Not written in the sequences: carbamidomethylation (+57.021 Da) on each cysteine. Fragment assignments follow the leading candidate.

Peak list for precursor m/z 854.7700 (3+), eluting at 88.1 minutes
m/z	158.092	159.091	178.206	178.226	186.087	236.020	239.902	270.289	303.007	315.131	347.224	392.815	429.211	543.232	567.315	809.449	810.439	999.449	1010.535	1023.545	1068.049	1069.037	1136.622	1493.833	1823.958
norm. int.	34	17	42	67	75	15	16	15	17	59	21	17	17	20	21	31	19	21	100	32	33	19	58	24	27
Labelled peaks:
  158.092 a2+
  186.087 b2+
  315.131 b3+
  347.224 y3+
  543.232 b5+
  567.315 y5+
  809.449 y6+
  1010.535 y17++
  1023.545 y8+
  1068.049 y18++
  1136.622 y9+
  1823.958 y15+
Interpretation: NAELDPVTTEEQVLDVK(gg)GYLSK (fairly confident, 90%)
PTMs: a diglycine remnant of ubiquitin on K17
Error: +0.8 ppm
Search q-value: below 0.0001
Protein's organism: Homo sapiens

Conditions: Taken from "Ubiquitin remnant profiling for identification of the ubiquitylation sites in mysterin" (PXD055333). The sample was prepared from Homo sapiens. Peptides were produced with trypsin as the protease. The spectra come from Orbitrap Fusion Lumos, and fragmentation was by HCD.